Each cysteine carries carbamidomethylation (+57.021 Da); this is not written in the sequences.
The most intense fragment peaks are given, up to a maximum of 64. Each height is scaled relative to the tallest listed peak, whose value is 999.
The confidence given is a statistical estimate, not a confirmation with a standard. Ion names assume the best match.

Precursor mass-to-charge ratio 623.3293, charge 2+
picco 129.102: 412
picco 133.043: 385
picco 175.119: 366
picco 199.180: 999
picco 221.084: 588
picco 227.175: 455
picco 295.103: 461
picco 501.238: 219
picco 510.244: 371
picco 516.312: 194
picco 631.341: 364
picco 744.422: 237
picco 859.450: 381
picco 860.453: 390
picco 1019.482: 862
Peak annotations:
ion	m/z
imm. C(cam)	133.043
y1	175.119
a2	199.180
b2	227.175
y8-H2O 2+	501.238
y8 2+	510.244
y4	516.312
y5	631.341
y6	744.422
y7	859.450
y7 iso1	860.453
y8	1019.482
Suggested sequence: ILCDIDEVIR
Match confidence: 0.99
Mods: only the fixed ones | Mass error: +0.5 ppm | Explained intensity: 78% | Backbone bonds with an ion: 6 of 9 | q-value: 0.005 | Measured neutral mass: 1244.644 Da | Order not fixed by the main ion series: E7-I9

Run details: Conditions of this sample: material: biological traces on historical clothing; extract: SDS-PAGE single band, trypsin digest. Digestion was done with trypsin. Spectra from Orbitrap Astral.